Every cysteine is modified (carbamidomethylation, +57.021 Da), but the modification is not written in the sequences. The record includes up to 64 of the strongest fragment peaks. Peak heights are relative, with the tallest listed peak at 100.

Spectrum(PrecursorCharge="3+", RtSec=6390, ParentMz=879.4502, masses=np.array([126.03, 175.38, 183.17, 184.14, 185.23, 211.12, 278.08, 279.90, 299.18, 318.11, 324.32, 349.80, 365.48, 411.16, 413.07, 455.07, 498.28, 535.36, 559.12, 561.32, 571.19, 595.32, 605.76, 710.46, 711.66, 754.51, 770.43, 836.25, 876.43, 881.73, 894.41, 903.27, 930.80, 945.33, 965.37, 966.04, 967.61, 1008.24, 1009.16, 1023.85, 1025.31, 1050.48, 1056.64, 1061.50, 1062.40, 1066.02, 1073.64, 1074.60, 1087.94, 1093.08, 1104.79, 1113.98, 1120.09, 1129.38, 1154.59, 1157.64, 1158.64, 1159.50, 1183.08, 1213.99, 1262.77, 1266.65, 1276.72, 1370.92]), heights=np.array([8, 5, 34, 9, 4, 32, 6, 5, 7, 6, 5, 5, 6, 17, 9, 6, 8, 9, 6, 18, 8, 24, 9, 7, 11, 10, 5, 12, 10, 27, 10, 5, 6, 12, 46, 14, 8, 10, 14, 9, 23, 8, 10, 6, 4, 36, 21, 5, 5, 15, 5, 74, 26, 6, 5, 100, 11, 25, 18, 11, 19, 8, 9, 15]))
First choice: IPISPISPAFNECHGATCLPLSVR (99%)
Mods: only the fixed ones; Monoisotopic mass: 2635.3251 Da; Share of listed intensity explained: 32%; Bonds covered: 11 of 23; Source protein: Abnormal spindle-like microcephaly-associated protein (ASPM, Q8IZT6); Protein positions: 219-242; Residues the ladder does not order: I1-P2, P8-A9, F10-E12, C13-H14, G15-A16, T17-L19, P20-R24
Marked peaks:
a2	183.17
b2	211.12
b3	324.32
b4	411.16
y5	571.19
y19^3	710.46
b9	876.43
y8	945.33
y17^2	965.37
y18^2	1008.24
y10	1073.64
y10 M+1	1074.60
y20^2	1113.98
y22^2	1213.99
b12	1266.65

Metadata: The sample was sourced from Homo sapiens. The digest was prepared with trypsin. The instrument in this experiment was Orbitrap Eclipse; ions were fragmented by HCD. Fragment masses are of low resolution, good to about 0.5 m/z.